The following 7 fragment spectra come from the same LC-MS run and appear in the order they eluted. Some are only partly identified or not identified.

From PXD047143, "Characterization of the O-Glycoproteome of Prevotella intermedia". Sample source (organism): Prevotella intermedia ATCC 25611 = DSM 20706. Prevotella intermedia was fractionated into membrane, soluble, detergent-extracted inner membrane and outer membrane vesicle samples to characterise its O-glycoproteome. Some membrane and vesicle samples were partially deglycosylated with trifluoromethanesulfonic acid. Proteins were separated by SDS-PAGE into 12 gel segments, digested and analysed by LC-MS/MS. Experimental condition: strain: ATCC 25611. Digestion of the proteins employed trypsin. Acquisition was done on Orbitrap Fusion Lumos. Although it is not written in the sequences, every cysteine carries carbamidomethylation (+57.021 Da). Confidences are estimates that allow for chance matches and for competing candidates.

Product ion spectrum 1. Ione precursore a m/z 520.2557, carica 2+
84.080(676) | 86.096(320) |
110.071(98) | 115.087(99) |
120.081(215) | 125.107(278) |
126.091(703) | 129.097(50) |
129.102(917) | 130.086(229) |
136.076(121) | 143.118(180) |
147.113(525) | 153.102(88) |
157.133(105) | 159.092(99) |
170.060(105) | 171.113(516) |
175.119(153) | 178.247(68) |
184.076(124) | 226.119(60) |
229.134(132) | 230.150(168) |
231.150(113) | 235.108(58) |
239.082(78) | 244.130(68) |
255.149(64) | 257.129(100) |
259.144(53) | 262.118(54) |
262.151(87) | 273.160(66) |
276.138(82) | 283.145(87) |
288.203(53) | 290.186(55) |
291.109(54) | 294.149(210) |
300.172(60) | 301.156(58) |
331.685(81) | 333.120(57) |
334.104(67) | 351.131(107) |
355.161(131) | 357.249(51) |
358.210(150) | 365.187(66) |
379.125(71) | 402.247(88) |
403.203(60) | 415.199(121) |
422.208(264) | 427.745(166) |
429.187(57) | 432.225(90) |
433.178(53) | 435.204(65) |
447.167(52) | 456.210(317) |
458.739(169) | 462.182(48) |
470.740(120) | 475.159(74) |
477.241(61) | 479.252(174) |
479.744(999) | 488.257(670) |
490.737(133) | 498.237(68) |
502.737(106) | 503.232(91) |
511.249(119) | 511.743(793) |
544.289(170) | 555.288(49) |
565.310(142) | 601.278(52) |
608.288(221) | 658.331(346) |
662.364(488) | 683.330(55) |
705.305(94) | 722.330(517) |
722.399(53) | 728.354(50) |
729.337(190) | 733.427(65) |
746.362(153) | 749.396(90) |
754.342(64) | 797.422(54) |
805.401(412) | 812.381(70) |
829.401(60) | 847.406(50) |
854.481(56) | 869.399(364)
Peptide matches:
- [+42.0106]-KFNWGAM[+15.9949]K 0.90
Matched peaks: 147.11 y1+; 294.15 y2+; 365.19 y3+; 422.21 y4+; 608.29 y5+; 722.33 y6+; 869.40 y7+; 435.20 y7++; 171.11 b1+; 432.23 b3+; 746.36 b6+; 129.10 y1-H2O+; 130.09 y1-NH3+; 230.15 y2-CH4SO+; 276.14 y2-H2O+; 358.21 y4-CH4SO+; 544.29 y5-CH4SO+; 658.33 y6-CH4SO+; 705.31 y6-NH3+; 805.40 y7-CH4SO+; 403.20 y7-CH4SO++; 300.17 b2-H2O+; 301.16 b2-NH3+; 415.20 b3-NH3+; 601.28 b4-NH3+; 728.35 b6-H2O+; 729.34 b6-NH3+; 829.40 b7-CH4SO+; 143.12 a1+; 290.19 a2+; 488.26 precursor-CH4SO++; 511.25 precursor-H2O++; 511.74 precursor-NH3++; 429.19 internal NWGA; 462.18 internal WGAM[+15.9949]; 84.08 imm K-NH3; 120.08 imm F; 159.09 imm W

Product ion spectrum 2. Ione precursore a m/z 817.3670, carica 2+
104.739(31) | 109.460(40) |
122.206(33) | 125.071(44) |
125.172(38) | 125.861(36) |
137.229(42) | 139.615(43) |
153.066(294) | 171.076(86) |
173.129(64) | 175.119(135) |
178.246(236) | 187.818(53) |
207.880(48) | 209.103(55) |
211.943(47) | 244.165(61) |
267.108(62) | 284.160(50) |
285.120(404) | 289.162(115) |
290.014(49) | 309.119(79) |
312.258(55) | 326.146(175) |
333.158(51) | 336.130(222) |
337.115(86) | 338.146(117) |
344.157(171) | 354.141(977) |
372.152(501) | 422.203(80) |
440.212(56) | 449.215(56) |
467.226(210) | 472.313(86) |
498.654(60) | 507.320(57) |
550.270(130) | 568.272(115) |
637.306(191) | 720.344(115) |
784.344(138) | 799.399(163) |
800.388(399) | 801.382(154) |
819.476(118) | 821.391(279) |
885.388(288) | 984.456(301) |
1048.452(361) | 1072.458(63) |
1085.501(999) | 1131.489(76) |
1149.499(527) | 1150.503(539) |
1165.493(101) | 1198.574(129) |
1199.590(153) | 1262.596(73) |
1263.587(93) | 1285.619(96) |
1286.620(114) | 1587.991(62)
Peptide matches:
- [+42.0106]-AGNSITYTM[+15.9949]SNFNR 0.85
Matched peaks: 175.12 y1+; 289.16 y2+; 550.27 y4+; 637.31 y5+; 784.34 y6+; 885.39 y7+; 1048.45 y8+; 1149.50 y9+; 171.08 b2+; 285.12 b3+; 372.15 b4+; 720.34 y6-CH4SO+; 821.39 y7-CH4SO+; 984.46 y8-CH4SO+; 1085.50 y9-CH4SO+; 1131.49 y9-H2O+; 1285.62 y11-CH4SO+; 153.07 b2-H2O+; 267.11 b3-H2O+; 354.14 b4-H2O+; 467.23 b5-H2O+; 568.27 b6-H2O+; 344.16 a4+; 1150.50 y9+ 13C; 1286.62 y11-CH4SO+ 13C

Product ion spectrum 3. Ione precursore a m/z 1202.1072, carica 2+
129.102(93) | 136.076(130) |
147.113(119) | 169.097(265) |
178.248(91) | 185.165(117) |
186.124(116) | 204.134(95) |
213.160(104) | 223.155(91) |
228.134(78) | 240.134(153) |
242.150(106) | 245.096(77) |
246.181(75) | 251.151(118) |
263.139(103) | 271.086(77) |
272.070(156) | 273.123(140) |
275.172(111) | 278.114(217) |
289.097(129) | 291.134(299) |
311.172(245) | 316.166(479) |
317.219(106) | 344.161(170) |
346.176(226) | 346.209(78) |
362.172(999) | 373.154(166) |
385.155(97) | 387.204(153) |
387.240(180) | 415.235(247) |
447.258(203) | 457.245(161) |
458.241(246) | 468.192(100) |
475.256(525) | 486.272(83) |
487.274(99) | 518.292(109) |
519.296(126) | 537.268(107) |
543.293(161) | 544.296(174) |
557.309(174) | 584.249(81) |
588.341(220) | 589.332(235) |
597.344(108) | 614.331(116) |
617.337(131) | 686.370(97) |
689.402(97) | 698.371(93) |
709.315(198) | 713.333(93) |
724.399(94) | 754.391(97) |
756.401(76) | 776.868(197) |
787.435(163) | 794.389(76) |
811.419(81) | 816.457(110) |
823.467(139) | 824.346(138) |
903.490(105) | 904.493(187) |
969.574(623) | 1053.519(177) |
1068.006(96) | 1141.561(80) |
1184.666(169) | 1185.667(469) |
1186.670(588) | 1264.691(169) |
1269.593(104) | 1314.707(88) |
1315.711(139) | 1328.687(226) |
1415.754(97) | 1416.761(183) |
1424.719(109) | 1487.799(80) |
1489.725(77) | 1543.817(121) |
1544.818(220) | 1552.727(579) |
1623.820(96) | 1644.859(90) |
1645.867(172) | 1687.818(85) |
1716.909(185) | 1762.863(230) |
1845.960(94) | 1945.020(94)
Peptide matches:
- [+42.0106]-TFAIIQAQCPM[+15.9949]DPNKAEIAVK 0.90
Matched peaks: 147.11 y1+; 246.18 y2+; 317.22 y3+; 969.57 y9+; 1328.69 y12+; 1687.82 y15+; 291.13 b2+; 362.17 b3+; 475.26 b4+; 588.34 b5+; 787.44 b7+; 129.10 y1-H2O+; 1264.69 y12-CH4SO+; 1424.72 y13-CH4SO+; 1623.82 y15-CH4SO+; 273.12 b2-H2O+; 344.16 b3-H2O+; 457.25 b4-H2O+; 263.14 a2+; 447.26 a4+

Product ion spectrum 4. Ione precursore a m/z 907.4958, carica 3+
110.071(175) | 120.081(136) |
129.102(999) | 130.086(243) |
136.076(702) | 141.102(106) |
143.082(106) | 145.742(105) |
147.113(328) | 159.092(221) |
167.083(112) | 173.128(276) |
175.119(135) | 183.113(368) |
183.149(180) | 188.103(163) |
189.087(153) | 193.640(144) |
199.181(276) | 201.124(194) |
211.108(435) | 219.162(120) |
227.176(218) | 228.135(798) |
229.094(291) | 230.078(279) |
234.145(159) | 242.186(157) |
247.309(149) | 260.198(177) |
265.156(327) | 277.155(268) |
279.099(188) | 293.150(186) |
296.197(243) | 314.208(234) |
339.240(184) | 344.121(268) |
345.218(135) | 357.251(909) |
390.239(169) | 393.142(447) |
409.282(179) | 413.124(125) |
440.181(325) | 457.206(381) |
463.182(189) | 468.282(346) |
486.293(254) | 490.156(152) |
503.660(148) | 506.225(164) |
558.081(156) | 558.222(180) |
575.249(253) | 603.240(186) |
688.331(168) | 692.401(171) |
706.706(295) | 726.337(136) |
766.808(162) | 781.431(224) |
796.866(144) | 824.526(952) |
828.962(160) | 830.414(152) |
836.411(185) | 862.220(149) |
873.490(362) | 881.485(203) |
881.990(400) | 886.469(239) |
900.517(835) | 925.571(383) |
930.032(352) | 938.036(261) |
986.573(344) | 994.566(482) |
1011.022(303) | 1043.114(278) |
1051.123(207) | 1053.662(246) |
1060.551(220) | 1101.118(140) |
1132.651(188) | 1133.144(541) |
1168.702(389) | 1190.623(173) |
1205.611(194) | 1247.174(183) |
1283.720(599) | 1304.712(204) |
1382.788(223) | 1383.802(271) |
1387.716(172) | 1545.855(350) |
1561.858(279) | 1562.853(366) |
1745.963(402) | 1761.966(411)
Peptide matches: none found

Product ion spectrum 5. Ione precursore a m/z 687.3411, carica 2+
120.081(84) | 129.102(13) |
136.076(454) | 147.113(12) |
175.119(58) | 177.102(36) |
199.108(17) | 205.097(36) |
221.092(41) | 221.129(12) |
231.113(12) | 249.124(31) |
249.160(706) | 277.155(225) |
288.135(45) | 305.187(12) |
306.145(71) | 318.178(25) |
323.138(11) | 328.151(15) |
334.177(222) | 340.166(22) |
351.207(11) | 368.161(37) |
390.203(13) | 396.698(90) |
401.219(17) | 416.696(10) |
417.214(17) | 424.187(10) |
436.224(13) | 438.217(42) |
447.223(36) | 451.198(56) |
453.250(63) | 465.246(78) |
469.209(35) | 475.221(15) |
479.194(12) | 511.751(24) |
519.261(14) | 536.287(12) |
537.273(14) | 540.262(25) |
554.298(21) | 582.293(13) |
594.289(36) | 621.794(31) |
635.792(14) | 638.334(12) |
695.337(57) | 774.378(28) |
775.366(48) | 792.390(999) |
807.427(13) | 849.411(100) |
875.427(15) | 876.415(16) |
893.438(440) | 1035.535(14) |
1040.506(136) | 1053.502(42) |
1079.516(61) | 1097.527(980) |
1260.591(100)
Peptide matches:
- LYGFTPTEFE[+14.0157]R 0.90
Matched peaks: 175.12 y1+; 318.18 y2+; 465.25 y3+; 594.29 y4+; 695.34 y5+; 792.39 y6+; 396.70 y6++; 893.44 y7+; 447.22 y7++; 1040.51 y8+; 1097.53 y9+; 1260.59 y10+; 277.16 b2+; 334.18 b3+; 582.29 b5+; 774.38 y6-H2O+; 775.37 y6-NH3+; 875.43 y7-H2O+; 876.42 y7-NH3+; 438.22 y7-H2O++; 511.75 y8-H2O++; 1079.52 y9-H2O+; 540.26 y9-H2O++; 621.79 y10-H2O++; 249.16 a2+; 554.30 a5+; 177.10 internal GF-CO; 199.11 internal TP; 205.10 internal GF; 221.09 internal YG; 221.13 internal FT-CO; 231.11 internal FT-H2O; 249.12 internal FT; 288.14 internal GFT-H2O; 306.15 internal GFT; 328.15 internal PTE; 368.16 internal YGF; 469.21 internal YGFT; 475.22 internal PTEF; 120.08 imm F; 136.08 imm Y

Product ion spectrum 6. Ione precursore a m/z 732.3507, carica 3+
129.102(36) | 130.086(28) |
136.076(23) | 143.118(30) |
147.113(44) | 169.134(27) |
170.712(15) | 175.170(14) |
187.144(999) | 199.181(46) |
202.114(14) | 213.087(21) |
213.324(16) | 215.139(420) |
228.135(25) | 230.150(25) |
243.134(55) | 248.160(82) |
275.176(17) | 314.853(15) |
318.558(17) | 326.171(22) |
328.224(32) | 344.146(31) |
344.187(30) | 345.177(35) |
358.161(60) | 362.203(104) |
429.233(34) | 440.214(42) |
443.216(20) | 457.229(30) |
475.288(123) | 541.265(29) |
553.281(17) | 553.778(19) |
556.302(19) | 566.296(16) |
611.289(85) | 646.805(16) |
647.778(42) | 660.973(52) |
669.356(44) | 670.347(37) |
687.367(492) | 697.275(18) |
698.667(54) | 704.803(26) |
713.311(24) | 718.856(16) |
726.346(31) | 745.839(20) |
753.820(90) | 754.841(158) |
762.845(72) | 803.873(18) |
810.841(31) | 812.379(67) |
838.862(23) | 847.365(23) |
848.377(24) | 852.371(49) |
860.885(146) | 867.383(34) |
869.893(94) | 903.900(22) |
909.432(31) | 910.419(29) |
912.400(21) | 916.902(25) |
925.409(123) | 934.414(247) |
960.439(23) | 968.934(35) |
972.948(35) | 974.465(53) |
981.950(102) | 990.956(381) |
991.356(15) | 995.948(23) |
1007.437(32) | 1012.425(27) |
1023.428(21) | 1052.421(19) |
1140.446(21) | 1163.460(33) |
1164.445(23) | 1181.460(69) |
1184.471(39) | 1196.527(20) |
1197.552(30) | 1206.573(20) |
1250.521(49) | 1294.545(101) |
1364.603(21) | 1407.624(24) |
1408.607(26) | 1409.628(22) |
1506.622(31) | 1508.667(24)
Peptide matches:
- TLIEDVVQLGDATDPDINTK with a calcium ion in place of two protons (+37.947 Da); the site is not settled 0.90
Matched peaks: 147.11 y1+; 248.16 y2+; 362.20 y3+; 475.29 y4+; 687.37 y6+; 344.19 y6++; 1184.47 y11+; 713.31 y13++; 762.85 y14++; 812.38 y15++; 869.89 y16++; 934.41 y17++; 990.96 y18++; 660.97 y18+++; 698.67 y19+++; 215.14 b2+; 328.22 b3+; 1508.67 b14+; 129.10 y1-H2O+; 130.09 y1-NH3+; 230.15 y2-H2O+; 345.18 y3-NH3+; 669.36 y6-H2O+; 443.22 y8-H2O++; 704.80 y13-NH3++; 803.87 y15-NH3++; 860.89 y16-H2O++; 925.41 y17-H2O++; 981.95 y18-H2O++; 187.14 a2+; 726.35 precursor-H2O+++; 213.09 internal DP; 228.14 internal VQ; 243.13 internal IE; 326.17 internal PDI; 344.15 internal EDV; 358.16 internal IED; 440.21 internal PDIN; 457.23 internal IEDV; 541.27 internal PDINT

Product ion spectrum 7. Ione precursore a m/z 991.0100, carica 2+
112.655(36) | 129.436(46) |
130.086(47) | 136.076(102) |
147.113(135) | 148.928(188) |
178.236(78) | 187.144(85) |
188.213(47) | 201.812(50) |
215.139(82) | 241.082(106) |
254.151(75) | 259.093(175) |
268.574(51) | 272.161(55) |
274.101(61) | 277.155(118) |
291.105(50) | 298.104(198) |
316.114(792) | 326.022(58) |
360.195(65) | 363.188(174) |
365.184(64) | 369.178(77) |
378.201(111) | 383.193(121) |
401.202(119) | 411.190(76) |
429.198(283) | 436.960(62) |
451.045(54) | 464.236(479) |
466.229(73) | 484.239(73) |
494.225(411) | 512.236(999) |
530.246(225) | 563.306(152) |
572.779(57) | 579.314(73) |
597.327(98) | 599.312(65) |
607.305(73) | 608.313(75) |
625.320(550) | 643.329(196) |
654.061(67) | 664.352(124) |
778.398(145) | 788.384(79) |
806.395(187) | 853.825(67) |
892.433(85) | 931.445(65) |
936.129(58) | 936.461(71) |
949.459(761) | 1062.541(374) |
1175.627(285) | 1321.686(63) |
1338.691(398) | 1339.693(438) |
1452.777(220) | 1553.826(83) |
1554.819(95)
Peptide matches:
- [+42.0106]-TDGLTIYLIGNNTVTSEK 0.85
Matched peaks: 147.11 y1+; 363.19 y3+; 464.24 y4+; 563.31 y5+; 664.35 y6+; 778.40 y7+; 892.43 y8+; 949.46 y9+; 1062.54 y10+; 1175.63 y11+; 1338.69 y12+; 259.09 b2+; 316.11 b3+; 429.20 b4+; 530.25 b5+; 643.33 b6+; 806.40 b7+; 130.09 y1-NH3+; 931.45 y9-H2O+; 466.23 y9-H2O++; 579.31 y11-H2O++; 241.08 b2-H2O+; 298.10 b3-H2O+; 411.19 b4-H2O+; 512.24 b5-H2O+; 625.32 b6-H2O+; 788.38 b7-H2O+; 401.20 a4+; 187.14 internal LT-CO; 215.14 internal LT; 254.15 internal GLT-H2O; 272.16 internal GLT; 277.16 internal IY; 360.20 internal TIY-H2O; 378.20 internal TIY; 136.08 imm Y; 1339.69 y12+ 13C